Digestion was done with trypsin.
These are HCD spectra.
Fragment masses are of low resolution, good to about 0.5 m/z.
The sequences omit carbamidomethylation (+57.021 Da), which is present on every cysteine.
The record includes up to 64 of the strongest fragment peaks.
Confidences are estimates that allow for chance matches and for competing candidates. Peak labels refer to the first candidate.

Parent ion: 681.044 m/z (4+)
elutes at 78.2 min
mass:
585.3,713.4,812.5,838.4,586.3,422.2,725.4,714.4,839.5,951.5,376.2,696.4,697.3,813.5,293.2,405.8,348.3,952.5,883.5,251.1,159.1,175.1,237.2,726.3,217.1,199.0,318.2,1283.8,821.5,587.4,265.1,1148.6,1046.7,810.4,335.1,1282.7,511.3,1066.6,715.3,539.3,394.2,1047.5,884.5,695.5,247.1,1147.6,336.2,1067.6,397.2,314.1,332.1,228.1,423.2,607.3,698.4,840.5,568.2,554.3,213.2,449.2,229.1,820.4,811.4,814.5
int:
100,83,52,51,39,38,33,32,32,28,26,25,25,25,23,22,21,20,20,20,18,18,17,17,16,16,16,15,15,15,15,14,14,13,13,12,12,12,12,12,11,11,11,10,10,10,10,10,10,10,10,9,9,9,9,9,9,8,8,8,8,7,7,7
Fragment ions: 175.1 (y1+) | 335.1 (y2+) | 422.2 (y3+) | 585.3 (y4+) | 293.2 (y4++) | 713.4 (y5+) | 812.5 (y6+) | 883.5 (y7+) | 1046.7 (y8+) | 1147.6 (y9+) | 539.3 (b5+) | 725.4 (b6+) | 951.5 (b8+) | 1066.6 (b9+) | 1282.7 (b11+) | 318.2 (y2-NH3+) | 696.4 (y5-NH3+) | 820.4 (b7-H2O+) | 821.5 (b7-NH3+) | 511.3 (a5+) | 810.4 (a7+) | 838.4 (b7+ or b14++) | 159.1 (imm(W)) | 423.2 (y3+ isotope) | 586.3 (y4+ isotope) | 714.4 (y5+ isotope) | 726.3 (b6+ isotope) | 813.5 (y6+ isotope) | 884.5 (y7+ isotope) | 952.5 (b8+ isotope) | 1047.5 (y8+ isotope) | 1067.6 (b9+ isotope)
Top candidate: GNDDHWIIDTDYETYAVQYSCR (99%)
Modifications: only the fixed ones
Formula: C118H165N31O42S
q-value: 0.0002
Residues whose order the peaks leave open: G1-H5, T10-D11, Y12-E13